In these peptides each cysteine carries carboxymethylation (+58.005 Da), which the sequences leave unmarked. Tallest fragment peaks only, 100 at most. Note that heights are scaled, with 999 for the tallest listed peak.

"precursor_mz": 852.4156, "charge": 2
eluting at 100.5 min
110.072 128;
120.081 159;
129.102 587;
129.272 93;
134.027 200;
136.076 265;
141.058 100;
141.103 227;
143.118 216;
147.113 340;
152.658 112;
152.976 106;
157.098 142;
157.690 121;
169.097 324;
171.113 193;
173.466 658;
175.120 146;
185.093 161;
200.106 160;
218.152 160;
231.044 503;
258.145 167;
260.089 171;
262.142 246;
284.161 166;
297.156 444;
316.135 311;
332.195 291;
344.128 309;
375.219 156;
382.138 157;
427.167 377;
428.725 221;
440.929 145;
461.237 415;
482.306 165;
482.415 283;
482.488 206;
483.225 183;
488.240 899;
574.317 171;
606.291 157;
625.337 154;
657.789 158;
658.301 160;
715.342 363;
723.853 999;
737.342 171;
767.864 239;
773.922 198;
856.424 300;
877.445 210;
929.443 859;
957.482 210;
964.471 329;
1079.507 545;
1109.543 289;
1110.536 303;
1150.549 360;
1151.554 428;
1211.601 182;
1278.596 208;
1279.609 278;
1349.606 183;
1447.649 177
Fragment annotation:
147.113 → y1
218.152 → y2
332.195 → y3
461.237 → y4
574.317 → y5
964.471 → y8
1079.507 → y9
1150.549 → y10
1278.596 → y11
1349.606 → y12
723.853 → y13 2+
171.113 → b2
258.145 → b3
625.337 → b7
129.102 → y1-H2O
715.342 → y13-NH3 2+
143.118 → a2
297.156 → internal PAQ
120.081 → Imm-F
1151.554 → y10 isotope
1279.609 → y11 isotope
Peptide call: GLSPAQADS(fo)QFLENAK 0.60
Measured neutral mass: 1702.817 Da

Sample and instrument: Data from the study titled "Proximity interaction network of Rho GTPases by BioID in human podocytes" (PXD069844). The sample under study is from Homo sapiens. BioID proximity labelling in immortalized human podocytes with BirA-tagged RhoA, Rac1 and Cdc42 baits. Baits cover wild-type, nucleotide-free and constitutively active forms to map interactors of each nucleotide state. Recorded for this sample: material: immortalized podocytes, streptavidin pulldown; treatment: BioID bait Rac1; genotype: wild type. Proteins were subjected to digestion with trypsin. The experiment used Orbitrap Fusion as its mass spectrometer.